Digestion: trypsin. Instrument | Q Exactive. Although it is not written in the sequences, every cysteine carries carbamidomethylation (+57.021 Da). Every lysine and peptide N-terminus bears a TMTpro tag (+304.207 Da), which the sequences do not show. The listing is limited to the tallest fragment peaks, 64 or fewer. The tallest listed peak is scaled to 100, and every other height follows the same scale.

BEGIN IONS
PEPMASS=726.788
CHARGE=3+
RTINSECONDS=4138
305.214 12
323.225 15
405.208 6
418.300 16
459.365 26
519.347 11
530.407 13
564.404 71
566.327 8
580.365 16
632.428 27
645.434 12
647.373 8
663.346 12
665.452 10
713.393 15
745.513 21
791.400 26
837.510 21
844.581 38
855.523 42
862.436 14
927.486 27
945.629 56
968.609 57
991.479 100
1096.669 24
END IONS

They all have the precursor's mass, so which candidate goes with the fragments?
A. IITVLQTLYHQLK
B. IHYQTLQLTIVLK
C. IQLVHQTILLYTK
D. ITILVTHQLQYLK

Pick D, ITILVTHQLQYLK.

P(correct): 0.99
Fragment annotation:
ion	m/z
whole tag	305.214
b1	418.300
b2	519.347
y2	564.404
b3	632.428
b4	745.513
y4-H2O	837.510
b5	844.581
y4	855.523
b6	945.629
y5	968.609
y6	1096.669